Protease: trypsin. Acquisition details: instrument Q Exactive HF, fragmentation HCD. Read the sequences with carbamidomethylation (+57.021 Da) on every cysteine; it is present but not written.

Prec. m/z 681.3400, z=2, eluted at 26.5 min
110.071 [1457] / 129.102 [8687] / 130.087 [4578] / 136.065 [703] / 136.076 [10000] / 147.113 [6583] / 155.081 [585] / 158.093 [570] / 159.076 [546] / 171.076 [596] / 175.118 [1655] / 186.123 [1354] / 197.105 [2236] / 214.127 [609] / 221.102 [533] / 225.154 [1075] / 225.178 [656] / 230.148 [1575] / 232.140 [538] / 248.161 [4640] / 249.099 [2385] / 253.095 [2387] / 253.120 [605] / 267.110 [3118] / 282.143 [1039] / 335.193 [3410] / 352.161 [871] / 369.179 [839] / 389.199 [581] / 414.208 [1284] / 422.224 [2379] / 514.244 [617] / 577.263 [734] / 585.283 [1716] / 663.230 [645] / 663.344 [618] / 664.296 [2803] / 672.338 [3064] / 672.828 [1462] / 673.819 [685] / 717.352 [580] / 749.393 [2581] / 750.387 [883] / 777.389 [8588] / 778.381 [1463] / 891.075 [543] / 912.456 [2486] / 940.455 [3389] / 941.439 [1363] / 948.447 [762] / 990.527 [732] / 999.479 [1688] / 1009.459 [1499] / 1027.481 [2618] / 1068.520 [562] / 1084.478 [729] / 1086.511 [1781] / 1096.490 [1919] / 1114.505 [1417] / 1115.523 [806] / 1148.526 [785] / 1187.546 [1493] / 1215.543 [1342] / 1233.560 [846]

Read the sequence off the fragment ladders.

Taking the precursor at m/z 681.3400 with its charge of 2+, we get a neutral mass of 1360.665 Da.

y ladder as read from the C-terminus, with water plus a proton (19.018) as the base:
y1 147.113: +128.095 = K
y2 248.161: +101.048 = T
y3 335.193: +87.032 = S
y4 422.224: +87.031 = S
y5 585.283: +163.059 = Y
y? 1148.526: +563.243 = an unassigned stretch
Beyond the last y ion, up to the whole peptide (MH+): 213.15 = an unassigned stretch

b series from the N-terminal end, starting value H+ (1.007):
b2 214.127: +213.120 = a gap consistent with G + R, or N + V
b4 414.208: +200.081 = a gap consistent with A + E
b5 577.263: +163.055 = Y
b6 664.296: +87.033 = S
b7 777.389: +113.093 = L/I
b8 940.455: +163.066 = Y
b9 1027.481: +87.026 = S
b10 1114.505: +87.024 = S
b11 1215.543: +101.038 = T
From: last b ion; to: whole peptide (MH+ - H2O); difference: 128.12 = K

Partial sequence: [213.120 Da][200.081 Da]YSLYSSTK. L = Leu or Ile.

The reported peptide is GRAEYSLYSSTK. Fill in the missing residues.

213.120: GR, 213.123 by calculation
200.081: AE, 200.080 by calculation
Total: 1360.662 Da calculated, 1360.665 Da from the precursor.

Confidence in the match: 99%
Ion assignments:
m/z 129.10: y1-18
m/z 130.09: y1-17
m/z 136.08: immonium Y
m/z 147.11: y1
m/z 197.11: b2-17
m/z 214.13: b2
m/z 230.15: y2-18
m/z 248.16: y2
m/z 335.19: y3
m/z 389.20: b7^2
m/z 414.21: b4
m/z 422.22: y4
m/z 514.24: b9^2
m/z 577.26: b5
m/z 585.28: y5
m/z 664.30: b6
m/z 672.34: parent-18^2
m/z 672.83: parent-17^2
m/z 749.39: a7
m/z 777.39: b7
m/z 912.46: a8
m/z 940.46: b8
m/z 999.48: a9
m/z 1009.46: b9-18
m/z 1027.48: b9
m/z 1086.51: a10
m/z 1096.49: b10-18
m/z 1114.51: b10
m/z 1148.53: y10
m/z 1215.54: b11